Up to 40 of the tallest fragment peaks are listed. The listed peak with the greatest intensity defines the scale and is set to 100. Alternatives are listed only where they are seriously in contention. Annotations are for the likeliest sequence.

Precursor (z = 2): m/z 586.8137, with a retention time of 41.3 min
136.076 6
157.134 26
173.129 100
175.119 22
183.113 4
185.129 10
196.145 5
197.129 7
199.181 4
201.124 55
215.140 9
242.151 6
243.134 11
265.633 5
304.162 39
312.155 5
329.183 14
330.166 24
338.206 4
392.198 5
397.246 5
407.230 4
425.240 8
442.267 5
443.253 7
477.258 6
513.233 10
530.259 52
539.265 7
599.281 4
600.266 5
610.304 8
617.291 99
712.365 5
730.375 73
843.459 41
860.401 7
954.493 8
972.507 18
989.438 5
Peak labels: y1 +R (175.119); y2 +E (304.162); y4 +PE (530.259); y5 +S (617.291); y6 +L (730.375); y7 +L (843.459); y8 +Q[Deamidated] (972.507); b2 +SL (201.124); b3 +Q[Deamidated] (330.166); b4 +L (443.253); y4-NH3 (513.233); y5-H2O (599.281); y5-NH3 (600.266); y6-H2O (712.365); y8-H2O (954.493); b2-H2O (183.113); b3-H2O (312.155); b4-H2O (425.240); a2 (173.129); int(LQ[Deamidated]-CO) (215.140); int(LQ[Deamidated]) (243.134)
Assignment: SLQ[Deamidated]LLSPEER
Confidence: 99%
Other candidates: nothing close
Chemical formula: C50H85N13O19
Precursor error: +3.7 ppm
Cleavages seen: 7 of 9
Source protein: Adenylyltransferase and sulfurtransferase MOCS3 (MOCS3, O95396)
Neutral mass: 1171.613 Da
Order not fixed by the main ion series: S1-L2, P7-E8

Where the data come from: Origin (species): Homo sapiens. The digest was prepared with trypsin. Precursors were fragmented using HCD.